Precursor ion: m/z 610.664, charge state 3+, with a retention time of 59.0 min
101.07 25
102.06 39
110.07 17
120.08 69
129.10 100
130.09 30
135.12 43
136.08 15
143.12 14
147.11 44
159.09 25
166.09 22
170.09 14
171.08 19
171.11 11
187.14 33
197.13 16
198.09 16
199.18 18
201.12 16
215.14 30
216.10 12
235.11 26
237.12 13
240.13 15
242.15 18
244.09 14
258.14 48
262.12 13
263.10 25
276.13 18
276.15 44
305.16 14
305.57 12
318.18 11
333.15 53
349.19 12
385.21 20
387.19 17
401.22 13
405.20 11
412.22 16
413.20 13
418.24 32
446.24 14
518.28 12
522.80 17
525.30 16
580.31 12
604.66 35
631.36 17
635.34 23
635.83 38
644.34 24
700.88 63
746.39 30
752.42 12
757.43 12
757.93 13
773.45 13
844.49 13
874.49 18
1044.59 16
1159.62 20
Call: QSTLLQDGLKDLLEEK
Confidence in the match: near certain
Modifications: none | Molecular formula: C79H136N20O29 | Theoretical neutral mass: 1828.9782 Da | Explained intensity: 61% | Bonds covered: 13 of 15 | Source protein: Kelch-like protein 41 (Klhl41, A2AUC9) | Neutral mass: 1828.970 Da | Residues the ladder does not order: Q1-S2, G8-L9
Assigned peaks: {"101.07": "a1", "102.06": "imm. E", "129.10": "y1-18", "130.09": "y1-17", "143.12": "int(GL-28)", "147.11": "y1", "171.11": "int(GL)", "187.14": "int(TL-28)", "197.13": "int(TL-18)", "198.09": "b2-18", "215.14": "int(TL)", "216.10": "b2", "242.15": "int(LQ)", "244.09": "int(QD)", "258.14": "y2-18", "276.15": "y2", "387.19": "y3-18", "405.20": "y3", "412.22": "b4-18", "413.20": "b4-17", "518.28": "y4", "522.80": "y9^2", "525.30": "b5-18", "580.31": "y10^2", "604.66": "parent-18^3", "631.36": "y5", "635.34": "y11-18^2", "635.83": "y11-17^2", "644.34": "y11^2", "700.88": "y12^2", "746.39": "y6", "757.43": "y13^2", "757.93": "y13^2 M+1", "874.49": "y7", "1044.59": "y9", "1159.62": "y10"}

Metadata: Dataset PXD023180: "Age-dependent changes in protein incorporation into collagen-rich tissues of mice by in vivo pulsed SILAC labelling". The specimen is from Mus musculus. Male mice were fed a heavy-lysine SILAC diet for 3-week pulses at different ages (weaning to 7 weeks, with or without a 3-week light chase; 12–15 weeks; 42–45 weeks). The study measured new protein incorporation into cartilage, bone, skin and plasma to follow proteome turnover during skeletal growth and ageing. Conditions of this sample: treatment: pulsed SILAC heavy lysine diet. Cleavage enzyme: trypsin. The peptide ions were fragmented by HCD.